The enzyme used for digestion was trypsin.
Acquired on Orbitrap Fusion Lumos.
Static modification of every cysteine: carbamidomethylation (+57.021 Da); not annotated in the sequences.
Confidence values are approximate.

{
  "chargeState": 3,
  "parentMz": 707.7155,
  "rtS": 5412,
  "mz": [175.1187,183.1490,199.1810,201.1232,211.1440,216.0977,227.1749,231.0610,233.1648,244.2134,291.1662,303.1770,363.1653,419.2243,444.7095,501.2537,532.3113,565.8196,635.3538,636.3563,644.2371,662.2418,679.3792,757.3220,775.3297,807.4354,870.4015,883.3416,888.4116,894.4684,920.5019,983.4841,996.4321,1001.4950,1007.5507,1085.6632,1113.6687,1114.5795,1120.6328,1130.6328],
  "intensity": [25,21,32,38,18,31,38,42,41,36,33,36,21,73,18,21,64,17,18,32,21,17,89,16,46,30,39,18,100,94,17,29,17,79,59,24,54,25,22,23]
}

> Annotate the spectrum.
ion	m/z
internal II-CO	199.1810
internal LS	201.1232
internal SQ	216.0977
internal II	227.1749
y3	291.1662
internal SQF	363.1653
y5	419.2243
b7^2+	444.7095
b8^2+	501.2537
y6	532.3113
b5-H2O	644.2371
b5	662.2418
y7	679.3792
b6-H2O	757.3220
b6	775.3297
y8	807.4354
b7-H2O	870.4015
b7	888.4116
y9	894.4684
b8-H2O	983.4841
b8	1001.4950
y10	1007.5507
b9	1114.5795
y11	1120.6328

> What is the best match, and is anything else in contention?
EECKDIIILLSQFIGASGK
Certainty: 0.99
Also possible: none